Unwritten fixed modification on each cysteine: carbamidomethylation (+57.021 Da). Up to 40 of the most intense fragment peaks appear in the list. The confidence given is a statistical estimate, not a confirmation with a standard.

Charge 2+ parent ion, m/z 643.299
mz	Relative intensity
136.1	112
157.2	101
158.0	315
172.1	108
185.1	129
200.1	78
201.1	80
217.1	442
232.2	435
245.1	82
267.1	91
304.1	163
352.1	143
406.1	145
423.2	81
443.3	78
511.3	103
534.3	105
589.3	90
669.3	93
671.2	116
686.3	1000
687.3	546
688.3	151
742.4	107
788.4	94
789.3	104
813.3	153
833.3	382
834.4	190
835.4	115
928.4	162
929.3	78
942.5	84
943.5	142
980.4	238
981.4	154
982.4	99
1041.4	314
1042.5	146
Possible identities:
#1 MILDAACGSGYK	99%
Formula: C54H88N14O18S2 | Calculated monoisotopic mass: 1284.5842 Da | Share of listed intensity explained: 25% | Bonds covered: 6 of 11 | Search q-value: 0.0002 | From protein: Methyltransferase type 11 (Tery_2390, Q112G6) | Protein's organism: Trichodesmium erythraeum | Stretches of unproven order: M1-I2, G8-K12
Peak labels: 511.3 -> y5; 671.2 -> y6 +C; 742.4 -> y7 +A; 813.3 -> y8 +A; 928.4 -> y9 +D; 1041.4 -> y10 +L; 245.1 -> b2 +MI; 217.1 -> a2; 136.1 -> Imm-Y; 929.3 -> y9 M+1; 1042.5 -> y10 M+1

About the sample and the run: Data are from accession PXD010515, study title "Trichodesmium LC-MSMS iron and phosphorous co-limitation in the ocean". The sample derives from Trichodesmium erythraeum IMS101. Sample conditions: strain: IMS101. The digesting enzyme was trypsin. What were the spectra measured on? Orbitrap Fusion. MS2 resolution: low (0.5 m/z tolerance).